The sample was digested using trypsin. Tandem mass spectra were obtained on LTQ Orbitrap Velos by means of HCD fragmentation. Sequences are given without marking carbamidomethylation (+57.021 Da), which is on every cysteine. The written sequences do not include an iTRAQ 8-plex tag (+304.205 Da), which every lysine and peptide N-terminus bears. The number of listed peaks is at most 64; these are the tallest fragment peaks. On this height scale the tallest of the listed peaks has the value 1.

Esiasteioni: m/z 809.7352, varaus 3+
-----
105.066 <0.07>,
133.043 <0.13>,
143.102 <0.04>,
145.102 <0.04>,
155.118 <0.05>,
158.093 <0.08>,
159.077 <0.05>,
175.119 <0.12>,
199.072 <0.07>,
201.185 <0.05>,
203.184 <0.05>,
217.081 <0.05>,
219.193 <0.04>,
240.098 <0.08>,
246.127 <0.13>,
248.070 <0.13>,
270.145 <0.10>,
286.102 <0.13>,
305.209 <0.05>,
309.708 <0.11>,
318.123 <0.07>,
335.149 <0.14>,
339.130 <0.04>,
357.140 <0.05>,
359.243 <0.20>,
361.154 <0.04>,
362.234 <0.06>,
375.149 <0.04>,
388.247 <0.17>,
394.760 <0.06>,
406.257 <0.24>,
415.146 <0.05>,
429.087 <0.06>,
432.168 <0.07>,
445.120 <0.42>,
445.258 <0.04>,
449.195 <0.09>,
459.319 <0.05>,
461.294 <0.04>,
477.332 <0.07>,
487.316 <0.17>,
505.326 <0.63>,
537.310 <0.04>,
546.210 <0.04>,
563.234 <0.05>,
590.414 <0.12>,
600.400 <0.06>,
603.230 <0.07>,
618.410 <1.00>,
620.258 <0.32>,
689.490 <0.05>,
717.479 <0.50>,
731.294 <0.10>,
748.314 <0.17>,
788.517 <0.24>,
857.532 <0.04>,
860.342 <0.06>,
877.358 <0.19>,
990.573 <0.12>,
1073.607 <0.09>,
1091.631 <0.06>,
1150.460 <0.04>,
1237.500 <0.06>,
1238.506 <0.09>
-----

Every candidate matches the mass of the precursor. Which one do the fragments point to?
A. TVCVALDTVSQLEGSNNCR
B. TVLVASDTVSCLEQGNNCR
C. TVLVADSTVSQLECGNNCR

TVLVASDTVSCLEQGNNCR, listed as B.

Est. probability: 0.99
Fragment ions: {"175.119": "y1", "335.149": "y2", "449.195": "y3", "563.234": "y4", "620.258": "y5", "748.314": "y6", "877.358": "y7", "1150.460": "y9", "1237.500": "y10", "406.257": "b1", "505.326": "b2", "618.410": "b3", "717.479": "b4", "788.517": "b5", "990.573": "b7", "1091.631": "b8", "158.093": "y1-17", "318.123": "y2-17", "432.168": "y3-17", "546.210": "y4-17", "603.230": "y5-17", "731.294": "y6-17", "860.342": "y7-17", "487.316": "b2-18", "600.400": "b3-18", "857.532": "b6-18", "1073.607": "b8-18", "477.332": "a2", "590.414": "a3", "689.490": "a4", "159.077": "internal AS", "199.072": "internal DT-18", "217.081": "internal DT", "248.070": "internal SC", "361.154": "internal SCL", "375.149": "internal ASDT", "133.043": "imm. C(cam)", "305.209": "whole tag"}